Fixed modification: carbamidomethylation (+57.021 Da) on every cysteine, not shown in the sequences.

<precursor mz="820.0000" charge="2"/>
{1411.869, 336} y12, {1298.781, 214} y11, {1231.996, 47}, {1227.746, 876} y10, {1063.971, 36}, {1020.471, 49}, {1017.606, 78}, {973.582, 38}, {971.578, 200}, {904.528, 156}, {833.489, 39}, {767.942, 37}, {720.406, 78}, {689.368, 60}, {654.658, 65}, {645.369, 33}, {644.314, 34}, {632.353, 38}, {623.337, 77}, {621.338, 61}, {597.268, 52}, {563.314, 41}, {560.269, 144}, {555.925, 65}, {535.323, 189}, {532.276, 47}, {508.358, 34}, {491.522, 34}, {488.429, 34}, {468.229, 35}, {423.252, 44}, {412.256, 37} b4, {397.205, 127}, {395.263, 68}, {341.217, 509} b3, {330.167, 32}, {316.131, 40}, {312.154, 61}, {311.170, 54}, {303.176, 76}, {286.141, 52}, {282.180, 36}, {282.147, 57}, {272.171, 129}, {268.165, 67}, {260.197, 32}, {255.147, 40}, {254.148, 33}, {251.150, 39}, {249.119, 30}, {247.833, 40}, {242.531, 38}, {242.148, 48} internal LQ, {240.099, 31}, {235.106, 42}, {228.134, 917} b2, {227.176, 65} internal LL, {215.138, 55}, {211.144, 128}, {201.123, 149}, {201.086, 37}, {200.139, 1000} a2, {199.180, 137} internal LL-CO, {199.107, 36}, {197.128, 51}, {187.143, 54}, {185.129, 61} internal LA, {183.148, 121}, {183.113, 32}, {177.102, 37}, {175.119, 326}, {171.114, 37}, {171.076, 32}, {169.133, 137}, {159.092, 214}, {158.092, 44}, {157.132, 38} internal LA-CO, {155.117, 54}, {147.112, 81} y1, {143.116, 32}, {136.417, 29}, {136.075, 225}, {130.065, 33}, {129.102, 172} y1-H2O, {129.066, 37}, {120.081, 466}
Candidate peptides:
* QVLALQTQRVLLEK: 75%
* another sequence or form: 25%
Observed mass: 1637.985 Da

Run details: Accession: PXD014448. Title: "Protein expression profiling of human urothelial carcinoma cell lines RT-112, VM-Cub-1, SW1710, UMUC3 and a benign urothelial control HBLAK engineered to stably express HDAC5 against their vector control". Sample organism: Homo sapiens. Recorded for this sample: strain: VM-CUB-1; material: cultured cells; genotype: empty vector control; health: urothelial carcinoma; medium: DMEM GlutaMAX with 10% fetal calf serum. The sample was digested using trypsin. Peptides were fragmented with HCD and the spectra were recorded on Q Exactive.